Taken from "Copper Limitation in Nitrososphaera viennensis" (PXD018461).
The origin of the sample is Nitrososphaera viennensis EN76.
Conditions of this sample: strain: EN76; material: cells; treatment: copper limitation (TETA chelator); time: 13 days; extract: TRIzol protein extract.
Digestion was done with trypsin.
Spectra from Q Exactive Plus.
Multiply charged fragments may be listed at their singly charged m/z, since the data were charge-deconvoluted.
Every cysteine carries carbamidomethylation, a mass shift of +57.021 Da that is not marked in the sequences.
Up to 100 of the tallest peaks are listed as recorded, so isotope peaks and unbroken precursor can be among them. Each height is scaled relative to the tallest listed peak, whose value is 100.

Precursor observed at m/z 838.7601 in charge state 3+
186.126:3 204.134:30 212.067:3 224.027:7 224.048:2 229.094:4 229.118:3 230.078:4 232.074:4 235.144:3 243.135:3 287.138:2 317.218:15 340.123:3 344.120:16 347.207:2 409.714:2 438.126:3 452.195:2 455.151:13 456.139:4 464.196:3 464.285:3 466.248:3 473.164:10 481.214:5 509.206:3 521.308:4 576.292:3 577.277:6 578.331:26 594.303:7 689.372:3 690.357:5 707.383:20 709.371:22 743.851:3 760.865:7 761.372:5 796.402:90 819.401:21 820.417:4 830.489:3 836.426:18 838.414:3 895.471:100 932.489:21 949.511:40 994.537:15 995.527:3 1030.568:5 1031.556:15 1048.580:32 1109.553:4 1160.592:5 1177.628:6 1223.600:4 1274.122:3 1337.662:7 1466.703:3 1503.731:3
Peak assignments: y(9) (895.471), y(8) (796.402), b(9) (949.511), b(10) (1048.580), y(2) (204.134), y(6) (578.331), y(7) (709.371), b(8)-NH3 (819.401), b(9)-NH3 (932.489), b(7) (707.383), b(8) (836.426), internal NND (344.120), y(10) (994.537), y(3) (317.218), b(10)-NH3 (1031.556), internal ENND (473.164), y(13) (1337.662), b(6) (594.303), b(14)(2+) (760.865), b(6)-NH3 (577.277), b(11) (1177.628), b(7)-NH3 (690.357), b(11)-NH3 (1160.592), b(5) (481.214), b(10)-H2O (1030.568), b(14)(2+) M+1 (761.372), y(11) (1109.553), y(5) (521.308), internal NN (229.094), y(12) (1223.600), internal ND (230.078), y(4) (464.285), b(5)-NH3 (464.196), y(14) (1466.703), b(6)-H2O (576.292), internal VE (229.118), y(2)-H2O (186.126), internal IE (243.135), b(9)-H2O(2+) (466.248), b(7)-H2O (689.372), b(3) (287.138), b(8)-H2O(2+) (409.714)
ID: QSAGHLIELVENNDVVSMGGFIGK
Conf.: 0.99
Modifications: none
Elemental formula: C109H176N30O36S
Calculated monoisotopic mass: 2513.2584 Da
Precursor mass error: +0.0 ppm
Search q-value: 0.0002
Source protein: Putative aspartokinase (NVIE_021110, A0A060HLL3)
Taxon: Nitrososphaera viennensis
Observed mass: 2513.258 Da